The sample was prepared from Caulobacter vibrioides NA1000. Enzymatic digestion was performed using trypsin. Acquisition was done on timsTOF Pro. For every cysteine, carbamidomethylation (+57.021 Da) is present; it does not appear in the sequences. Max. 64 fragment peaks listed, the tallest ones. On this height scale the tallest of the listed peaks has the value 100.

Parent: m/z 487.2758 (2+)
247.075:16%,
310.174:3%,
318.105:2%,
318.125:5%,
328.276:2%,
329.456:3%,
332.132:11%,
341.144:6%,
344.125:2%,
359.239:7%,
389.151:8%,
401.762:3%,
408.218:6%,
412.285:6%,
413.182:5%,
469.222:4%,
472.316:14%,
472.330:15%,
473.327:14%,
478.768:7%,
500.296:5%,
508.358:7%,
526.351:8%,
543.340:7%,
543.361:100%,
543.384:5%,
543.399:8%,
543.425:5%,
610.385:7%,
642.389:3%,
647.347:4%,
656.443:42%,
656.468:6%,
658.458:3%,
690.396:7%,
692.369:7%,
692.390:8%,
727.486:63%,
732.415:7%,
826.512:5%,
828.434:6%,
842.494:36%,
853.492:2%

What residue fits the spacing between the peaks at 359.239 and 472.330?
Observed 113.091, residue mass 113.084, matched to leucine or isoleucine (L/I).

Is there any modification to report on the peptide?
None.

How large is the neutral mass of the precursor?
That works out to 972.537 Da: (m/z − 1.00728) × 2.

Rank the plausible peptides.
MDALALIAR
ID confidence: 99%

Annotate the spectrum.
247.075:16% b2,
310.174:3% n/a,
318.105:2% n/a,
318.125:5% n/a,
328.276:2% n/a,
329.456:3% n/a,
332.132:11% n/a,
341.144:6% n/a,
344.125:2% n/a,
359.239:7% y3,
389.151:8% n/a,
401.762:3% n/a,
408.218:6% n/a,
412.285:6% n/a,
413.182:5% b4-18,
469.222:4% n/a,
472.316:14% n/a,
472.330:15% y4,
473.327:14% n/a,
478.768:7% prec-17^2,
500.296:5% n/a,
508.358:7% n/a,
526.351:8% n/a,
543.340:7% n/a,
543.361:100% y5,
543.384:5% n/a,
543.399:8% n/a,
543.425:5% n/a,
610.385:7% n/a,
642.389:3% n/a,
647.347:4% n/a,
656.443:42% y6,
656.468:6% n/a,
658.458:3% n/a,
690.396:7% n/a,
692.369:7% n/a,
692.390:8% n/a,
727.486:63% y7,
732.415:7% n/a,
826.512:5% n/a,
828.434:6% n/a,
842.494:36% y8,
853.492:2% n/a